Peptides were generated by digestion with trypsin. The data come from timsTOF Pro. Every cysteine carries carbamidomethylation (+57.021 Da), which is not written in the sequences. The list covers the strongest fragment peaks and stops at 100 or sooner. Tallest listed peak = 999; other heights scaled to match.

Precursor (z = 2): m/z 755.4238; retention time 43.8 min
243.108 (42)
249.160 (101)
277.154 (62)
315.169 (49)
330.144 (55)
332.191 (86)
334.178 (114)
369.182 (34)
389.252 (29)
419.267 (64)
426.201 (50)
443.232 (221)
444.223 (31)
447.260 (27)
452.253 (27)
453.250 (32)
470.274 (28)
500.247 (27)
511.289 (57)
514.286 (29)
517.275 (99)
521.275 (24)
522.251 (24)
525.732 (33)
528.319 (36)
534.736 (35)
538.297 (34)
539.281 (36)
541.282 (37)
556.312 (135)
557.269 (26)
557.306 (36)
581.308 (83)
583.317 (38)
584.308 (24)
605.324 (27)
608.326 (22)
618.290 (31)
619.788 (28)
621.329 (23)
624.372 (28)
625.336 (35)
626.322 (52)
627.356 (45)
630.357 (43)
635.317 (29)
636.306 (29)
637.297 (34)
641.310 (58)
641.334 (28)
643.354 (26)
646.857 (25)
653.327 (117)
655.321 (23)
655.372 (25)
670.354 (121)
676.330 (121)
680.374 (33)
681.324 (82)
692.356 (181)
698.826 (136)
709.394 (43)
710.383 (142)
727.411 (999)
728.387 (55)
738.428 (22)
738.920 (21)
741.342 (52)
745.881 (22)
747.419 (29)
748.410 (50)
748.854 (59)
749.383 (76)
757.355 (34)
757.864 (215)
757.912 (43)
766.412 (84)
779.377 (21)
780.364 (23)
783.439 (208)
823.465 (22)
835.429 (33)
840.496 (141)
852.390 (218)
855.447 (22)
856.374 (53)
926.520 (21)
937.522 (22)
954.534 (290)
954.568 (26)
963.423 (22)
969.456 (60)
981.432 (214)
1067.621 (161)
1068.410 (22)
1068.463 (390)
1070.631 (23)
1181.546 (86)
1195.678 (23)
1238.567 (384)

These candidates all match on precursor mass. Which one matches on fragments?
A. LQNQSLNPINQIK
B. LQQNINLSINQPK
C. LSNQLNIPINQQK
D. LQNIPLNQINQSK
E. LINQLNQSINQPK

Option C. For the b and y ions, the match counts are 0 for A, 0 for B, 13 for C, 0 for D and 0 for E.

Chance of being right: 0.99
Ions assigned: b3 315.169, int SNQ 330.144, b4-NH3 426.201, b4 443.232, int PINQ 453.250, y4-NH3 500.247, y4 517.275, a5 528.319, b5-H2O 538.297, b5-NH3 539.281, b5 556.312, int PINQQ 581.308, y5 630.357, y11-NH3++ 646.857, b6-NH3 653.327, y11++ 655.372, b6 670.354, y6-NH3 710.383, y6 727.411, b7-NH3 766.412, b7 783.439, y7-NH3 823.465, y7 840.496, y8-NH3 937.522, y8 954.534, y9 1067.621, y10 1195.678